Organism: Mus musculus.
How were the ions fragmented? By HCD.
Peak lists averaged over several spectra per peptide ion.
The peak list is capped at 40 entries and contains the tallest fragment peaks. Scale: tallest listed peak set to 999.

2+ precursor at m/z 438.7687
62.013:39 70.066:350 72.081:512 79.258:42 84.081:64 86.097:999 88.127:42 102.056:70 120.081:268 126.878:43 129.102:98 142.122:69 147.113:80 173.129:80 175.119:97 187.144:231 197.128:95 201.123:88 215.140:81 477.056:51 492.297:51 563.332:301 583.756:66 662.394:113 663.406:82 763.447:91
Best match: TIVAFGLR
How sure: 99%
Monoisotopic mass: 875.5229 Da; Intensity explained: 69%
Peak identities:
y1: 175.119
y4: 492.297
y5: 563.332
y6: 662.394
b2: 215.140
b2-18: 197.128
a2: 187.144
imm(V): 72.081
imm(L/I): 86.097
imm(F): 120.081
y6 13C: 663.406